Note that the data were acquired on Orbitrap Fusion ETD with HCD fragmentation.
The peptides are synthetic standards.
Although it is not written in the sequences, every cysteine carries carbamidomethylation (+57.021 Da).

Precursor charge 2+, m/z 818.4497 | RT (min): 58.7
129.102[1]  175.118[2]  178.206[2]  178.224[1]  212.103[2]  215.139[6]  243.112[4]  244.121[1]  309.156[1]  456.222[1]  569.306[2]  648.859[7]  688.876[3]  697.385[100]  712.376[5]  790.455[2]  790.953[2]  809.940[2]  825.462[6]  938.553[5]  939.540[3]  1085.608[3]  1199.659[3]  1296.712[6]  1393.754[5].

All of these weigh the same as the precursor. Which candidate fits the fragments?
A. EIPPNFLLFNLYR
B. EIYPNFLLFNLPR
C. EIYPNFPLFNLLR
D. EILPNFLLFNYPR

A, i.e. EIPPNFLLFNLYR. For the b and y ions, the match counts are 10 for A, 3 for B, 3 for C and 3 for D.

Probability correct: 99%
Fragment ions:
175.118	y1
712.376	y5
825.462	y6
938.553	y7
1085.608	y8
1199.659	y9
1296.712	y10
648.859	y10²⁺
1393.754	y11
697.385	y11²⁺
688.876	y11-NH3²⁺
215.139	a2
809.940	parent-NH3²⁺
212.103	int. PN
309.156	int. PPN
456.222	int. PPNF
569.306	int. PPNFL